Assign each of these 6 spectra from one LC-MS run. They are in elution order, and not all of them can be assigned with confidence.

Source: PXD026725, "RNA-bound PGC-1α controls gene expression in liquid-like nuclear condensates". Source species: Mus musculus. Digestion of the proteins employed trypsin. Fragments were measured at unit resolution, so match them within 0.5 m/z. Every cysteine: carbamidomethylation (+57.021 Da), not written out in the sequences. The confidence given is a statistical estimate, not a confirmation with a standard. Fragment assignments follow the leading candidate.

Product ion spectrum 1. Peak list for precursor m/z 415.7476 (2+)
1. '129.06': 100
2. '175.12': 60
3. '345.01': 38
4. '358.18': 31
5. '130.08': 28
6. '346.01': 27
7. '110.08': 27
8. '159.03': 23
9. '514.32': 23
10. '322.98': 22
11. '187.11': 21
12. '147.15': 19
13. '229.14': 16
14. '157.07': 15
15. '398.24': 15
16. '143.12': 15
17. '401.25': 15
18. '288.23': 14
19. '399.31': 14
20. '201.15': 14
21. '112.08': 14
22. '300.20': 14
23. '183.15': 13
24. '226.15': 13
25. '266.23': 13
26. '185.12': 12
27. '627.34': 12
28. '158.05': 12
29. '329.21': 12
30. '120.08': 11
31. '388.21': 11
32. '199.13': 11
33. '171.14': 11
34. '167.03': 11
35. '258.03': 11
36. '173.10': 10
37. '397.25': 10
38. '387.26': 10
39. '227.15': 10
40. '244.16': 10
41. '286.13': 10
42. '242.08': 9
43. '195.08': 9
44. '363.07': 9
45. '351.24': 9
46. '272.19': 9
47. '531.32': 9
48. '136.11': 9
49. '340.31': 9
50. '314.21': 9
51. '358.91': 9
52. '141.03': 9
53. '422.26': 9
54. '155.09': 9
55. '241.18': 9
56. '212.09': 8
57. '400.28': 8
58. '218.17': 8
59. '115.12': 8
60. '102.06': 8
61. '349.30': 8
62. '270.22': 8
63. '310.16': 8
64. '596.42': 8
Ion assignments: no ion series assigned
Possible sequences: no confident match
Observed mass: 829.481 Da

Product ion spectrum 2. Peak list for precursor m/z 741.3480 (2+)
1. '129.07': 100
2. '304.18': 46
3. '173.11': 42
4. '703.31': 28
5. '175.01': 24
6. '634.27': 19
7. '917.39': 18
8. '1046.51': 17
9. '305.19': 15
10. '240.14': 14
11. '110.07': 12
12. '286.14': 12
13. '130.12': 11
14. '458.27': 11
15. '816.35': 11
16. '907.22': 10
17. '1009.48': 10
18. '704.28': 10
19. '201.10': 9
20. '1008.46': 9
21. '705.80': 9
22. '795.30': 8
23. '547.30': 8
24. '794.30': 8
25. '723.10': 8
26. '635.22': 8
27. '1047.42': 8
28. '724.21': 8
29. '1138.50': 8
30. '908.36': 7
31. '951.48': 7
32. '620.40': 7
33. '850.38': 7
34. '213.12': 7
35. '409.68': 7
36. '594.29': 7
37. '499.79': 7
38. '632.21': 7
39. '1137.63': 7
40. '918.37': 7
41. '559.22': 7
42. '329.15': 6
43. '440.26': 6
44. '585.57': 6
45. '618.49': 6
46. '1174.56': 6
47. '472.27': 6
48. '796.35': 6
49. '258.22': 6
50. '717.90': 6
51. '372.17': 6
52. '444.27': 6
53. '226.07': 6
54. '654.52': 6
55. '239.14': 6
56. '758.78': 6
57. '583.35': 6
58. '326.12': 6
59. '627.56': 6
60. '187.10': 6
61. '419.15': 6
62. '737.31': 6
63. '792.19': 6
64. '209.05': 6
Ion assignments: no ion series assigned
Possible sequences: unidentified
Observed mass: 1480.681 Da

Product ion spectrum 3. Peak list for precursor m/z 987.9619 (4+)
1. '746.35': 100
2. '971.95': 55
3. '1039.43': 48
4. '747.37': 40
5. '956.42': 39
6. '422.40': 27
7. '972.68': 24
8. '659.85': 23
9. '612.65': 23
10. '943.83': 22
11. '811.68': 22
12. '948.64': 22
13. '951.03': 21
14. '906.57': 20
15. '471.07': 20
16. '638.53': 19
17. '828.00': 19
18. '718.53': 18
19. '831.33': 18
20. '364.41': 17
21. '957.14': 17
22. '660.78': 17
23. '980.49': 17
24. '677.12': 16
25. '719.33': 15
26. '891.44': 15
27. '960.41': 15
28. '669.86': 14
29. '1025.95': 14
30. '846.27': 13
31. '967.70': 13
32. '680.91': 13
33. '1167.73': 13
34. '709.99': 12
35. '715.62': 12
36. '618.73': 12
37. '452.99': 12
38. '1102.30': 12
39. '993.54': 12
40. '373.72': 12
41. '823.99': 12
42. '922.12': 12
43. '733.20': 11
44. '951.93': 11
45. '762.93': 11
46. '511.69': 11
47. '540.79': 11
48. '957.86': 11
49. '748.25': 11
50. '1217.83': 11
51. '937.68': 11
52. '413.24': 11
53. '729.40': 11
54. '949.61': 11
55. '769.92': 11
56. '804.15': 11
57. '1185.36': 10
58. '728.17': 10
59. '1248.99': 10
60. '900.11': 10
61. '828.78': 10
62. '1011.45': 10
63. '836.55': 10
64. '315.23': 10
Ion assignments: no ion series assigned
Possible sequences: none found
Observed mass: 3947.818 Da

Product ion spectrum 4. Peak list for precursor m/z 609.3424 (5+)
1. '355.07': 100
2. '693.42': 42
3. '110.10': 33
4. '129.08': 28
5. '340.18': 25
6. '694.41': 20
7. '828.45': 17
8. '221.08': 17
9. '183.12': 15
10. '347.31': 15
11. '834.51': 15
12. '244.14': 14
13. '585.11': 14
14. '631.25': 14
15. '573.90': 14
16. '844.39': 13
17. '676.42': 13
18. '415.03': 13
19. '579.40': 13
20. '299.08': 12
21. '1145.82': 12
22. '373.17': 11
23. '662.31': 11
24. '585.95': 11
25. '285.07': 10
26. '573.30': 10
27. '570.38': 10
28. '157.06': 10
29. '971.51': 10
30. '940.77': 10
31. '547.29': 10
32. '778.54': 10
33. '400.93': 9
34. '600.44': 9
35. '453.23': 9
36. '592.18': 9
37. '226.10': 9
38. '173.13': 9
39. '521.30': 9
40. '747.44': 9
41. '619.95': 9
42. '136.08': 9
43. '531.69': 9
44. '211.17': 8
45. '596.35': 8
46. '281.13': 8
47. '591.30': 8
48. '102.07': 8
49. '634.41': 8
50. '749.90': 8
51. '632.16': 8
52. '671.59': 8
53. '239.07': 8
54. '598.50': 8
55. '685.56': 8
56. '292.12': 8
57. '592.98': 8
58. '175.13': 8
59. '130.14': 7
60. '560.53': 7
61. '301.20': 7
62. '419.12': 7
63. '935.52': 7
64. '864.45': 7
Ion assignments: no ion series assigned
Possible sequences: unidentified
Observed mass: 3041.676 Da

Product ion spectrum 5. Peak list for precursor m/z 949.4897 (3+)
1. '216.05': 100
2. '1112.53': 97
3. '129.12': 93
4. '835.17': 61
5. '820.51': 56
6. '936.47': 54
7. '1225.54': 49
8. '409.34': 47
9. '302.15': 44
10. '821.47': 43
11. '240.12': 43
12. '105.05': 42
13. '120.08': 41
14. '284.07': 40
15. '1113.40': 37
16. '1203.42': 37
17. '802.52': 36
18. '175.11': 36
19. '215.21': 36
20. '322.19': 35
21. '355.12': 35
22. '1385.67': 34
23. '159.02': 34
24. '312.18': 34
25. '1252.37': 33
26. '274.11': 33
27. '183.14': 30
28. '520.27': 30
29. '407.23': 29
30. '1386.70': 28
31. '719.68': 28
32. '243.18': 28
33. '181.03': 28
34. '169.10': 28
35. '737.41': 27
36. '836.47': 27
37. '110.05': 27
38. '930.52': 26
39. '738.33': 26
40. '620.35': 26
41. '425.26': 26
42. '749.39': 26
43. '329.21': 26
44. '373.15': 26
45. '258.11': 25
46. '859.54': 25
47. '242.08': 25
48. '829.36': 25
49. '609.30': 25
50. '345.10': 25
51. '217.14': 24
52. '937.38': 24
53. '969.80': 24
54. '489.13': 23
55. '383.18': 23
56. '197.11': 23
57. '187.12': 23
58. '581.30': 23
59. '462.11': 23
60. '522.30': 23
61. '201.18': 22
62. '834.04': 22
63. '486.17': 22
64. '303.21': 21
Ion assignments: 175.11 is y1 +R, 322.19 is y2 +F, 936.47 is y7, 834.04 is y13 2+, 737.41 is y18 3+, 1203.42 is y20 2+ +PV, 802.52 is y20 3+, 216.05 is b2 +SQ, 345.10 is b3 +E, 835.17 is b15 2+, 425.26 is b4-NH3, 522.30 is b5-NH3, 620.35 is b6-H2O, 120.08 is F immonium, 937.38 is y7 M+1
Possible sequences: {"SQEPPVDLSKVVIEFNKDQLEEFR": "very likely, 90%"}
Formula: C127H200N32O42
Error: -0.9 ppm
Species: Mus musculus
Observed mass: 2845.447 Da

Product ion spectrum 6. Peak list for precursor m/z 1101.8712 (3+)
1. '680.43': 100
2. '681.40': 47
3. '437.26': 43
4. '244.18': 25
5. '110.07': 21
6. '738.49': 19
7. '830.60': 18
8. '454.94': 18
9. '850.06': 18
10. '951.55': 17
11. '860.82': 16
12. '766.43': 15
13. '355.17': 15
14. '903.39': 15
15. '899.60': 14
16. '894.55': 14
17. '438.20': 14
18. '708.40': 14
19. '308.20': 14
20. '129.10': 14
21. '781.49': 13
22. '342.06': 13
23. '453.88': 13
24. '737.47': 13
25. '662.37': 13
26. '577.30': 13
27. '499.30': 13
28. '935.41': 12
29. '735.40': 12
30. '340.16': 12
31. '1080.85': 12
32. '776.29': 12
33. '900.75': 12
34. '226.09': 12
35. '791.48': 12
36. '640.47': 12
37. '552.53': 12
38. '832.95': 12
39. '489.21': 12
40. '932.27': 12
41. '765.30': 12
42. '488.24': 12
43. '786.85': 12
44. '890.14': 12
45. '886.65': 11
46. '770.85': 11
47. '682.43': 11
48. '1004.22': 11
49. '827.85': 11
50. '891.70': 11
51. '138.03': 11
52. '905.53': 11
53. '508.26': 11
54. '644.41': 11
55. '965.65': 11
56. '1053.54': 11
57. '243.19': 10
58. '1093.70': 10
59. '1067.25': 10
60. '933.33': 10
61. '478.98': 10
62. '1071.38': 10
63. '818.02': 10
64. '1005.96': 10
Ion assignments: no ion series assigned
Possible sequences: none found
Observed mass: 3302.592 Da